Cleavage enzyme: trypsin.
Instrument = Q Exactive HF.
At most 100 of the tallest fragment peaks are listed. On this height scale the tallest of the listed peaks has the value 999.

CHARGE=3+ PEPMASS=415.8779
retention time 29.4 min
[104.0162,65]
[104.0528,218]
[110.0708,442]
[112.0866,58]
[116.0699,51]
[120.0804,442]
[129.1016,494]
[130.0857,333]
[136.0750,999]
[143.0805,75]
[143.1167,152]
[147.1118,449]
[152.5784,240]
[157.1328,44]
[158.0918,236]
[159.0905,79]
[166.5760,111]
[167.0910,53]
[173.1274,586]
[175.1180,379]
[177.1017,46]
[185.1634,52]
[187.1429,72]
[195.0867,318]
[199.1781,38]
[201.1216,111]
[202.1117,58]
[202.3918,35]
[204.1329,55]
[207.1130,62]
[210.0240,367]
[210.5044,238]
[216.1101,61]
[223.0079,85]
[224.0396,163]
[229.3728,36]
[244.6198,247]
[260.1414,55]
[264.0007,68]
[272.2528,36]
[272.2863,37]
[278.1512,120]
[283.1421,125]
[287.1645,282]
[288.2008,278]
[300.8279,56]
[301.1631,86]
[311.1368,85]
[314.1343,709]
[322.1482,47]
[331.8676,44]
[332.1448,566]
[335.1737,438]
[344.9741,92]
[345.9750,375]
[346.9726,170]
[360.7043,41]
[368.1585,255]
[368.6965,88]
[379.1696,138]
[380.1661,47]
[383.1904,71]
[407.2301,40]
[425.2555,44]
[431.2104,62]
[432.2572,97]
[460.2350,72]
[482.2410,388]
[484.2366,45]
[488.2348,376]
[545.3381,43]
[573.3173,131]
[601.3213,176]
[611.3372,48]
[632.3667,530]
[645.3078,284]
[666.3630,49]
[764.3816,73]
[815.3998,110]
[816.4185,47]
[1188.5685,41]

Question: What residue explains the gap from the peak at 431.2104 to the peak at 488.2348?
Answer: Gap of 57.0244 observed, consistent with residue mass 57.0215 for glycine (G).

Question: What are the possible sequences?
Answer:
1. HGHVGIYFGMK: confident, 99%

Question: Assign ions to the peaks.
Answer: 104.0528 imm M, 110.0708 imm H, 120.0804 imm F, 129.1016 y1-H2O+, 130.0857 y1-NH3+, 136.0750 imm Y, 147.1118 y1+, 166.5760 b3++, 167.0910 a2+, 195.0867 b2+, 216.1101 b4++, 244.6198 b5++, 260.1414 y2-H2O+, 278.1512 y2+, 283.1421 internal YF-CO, 301.1631 b6++, 311.1368 internal YF, 314.1343 b3-H2O+, 332.1448 b3+, 335.1737 y3+, 368.1585 internal YFG, 431.2104 b4+, 482.2410 y4+, 488.2348 b5+, 601.3213 b6+, 645.3078 y5+, 764.3816 b7+, 815.3998 y7+

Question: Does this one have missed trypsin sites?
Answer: Count: 0.

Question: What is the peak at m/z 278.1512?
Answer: Ion: y2+. m/z: 278.1512. Corresponds to the last 2 residues (MK), charge 1+.

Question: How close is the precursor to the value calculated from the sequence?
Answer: The deviation from the calculated m/z of 415.8781 is -0.5 ppm.

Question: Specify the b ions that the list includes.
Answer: b2, b3, b4, b5, b6 and b7.